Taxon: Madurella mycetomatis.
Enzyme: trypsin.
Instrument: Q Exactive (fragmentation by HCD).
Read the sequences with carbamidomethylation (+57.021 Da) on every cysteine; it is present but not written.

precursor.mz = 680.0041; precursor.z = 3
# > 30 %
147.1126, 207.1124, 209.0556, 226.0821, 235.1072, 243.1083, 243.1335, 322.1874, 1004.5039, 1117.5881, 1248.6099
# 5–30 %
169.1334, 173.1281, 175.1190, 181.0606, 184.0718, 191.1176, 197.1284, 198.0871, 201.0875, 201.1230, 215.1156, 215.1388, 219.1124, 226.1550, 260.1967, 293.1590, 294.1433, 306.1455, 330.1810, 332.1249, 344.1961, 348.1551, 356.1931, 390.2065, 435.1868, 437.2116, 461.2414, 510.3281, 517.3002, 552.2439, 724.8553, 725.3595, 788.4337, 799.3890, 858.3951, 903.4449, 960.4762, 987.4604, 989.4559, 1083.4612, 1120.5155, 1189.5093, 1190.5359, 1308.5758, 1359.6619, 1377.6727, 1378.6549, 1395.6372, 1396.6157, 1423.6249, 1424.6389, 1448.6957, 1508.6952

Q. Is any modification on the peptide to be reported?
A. No modification to report.

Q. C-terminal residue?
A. It is lysine (K).

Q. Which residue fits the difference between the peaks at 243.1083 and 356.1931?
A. A residue mass of 113.0841, that of leucine or isoleucine (L/I), matches the observed gap of 113.0848.

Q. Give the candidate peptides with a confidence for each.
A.
* NQISFAEMITDRDEGALK	confident

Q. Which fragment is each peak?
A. {"y1": 147.1126, "a2": 215.1156, "b2-NH3": 226.0821, "b2": 243.1083, "y2": 260.1967, "SFA internal": 306.1455, "AEM internal": 332.1249, "FAE internal": 348.1551, "b3": 356.1931, "SFAE internal": 435.1868, "y5": 517.3002, "y13^2+": 724.8553, "y13^2+ 13C": 725.3595, "y7": 788.4337, "y8": 903.4449, "y9-NH3": 987.4604, "y9": 1004.5039, "y10": 1117.5881, "y11": 1248.6099, "y12-H2O": 1359.6619, "y12": 1377.6727, "y13": 1448.6957}

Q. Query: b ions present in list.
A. b2 and b3.

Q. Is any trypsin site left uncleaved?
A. Missed cleavages: 1; C-terminal to R12.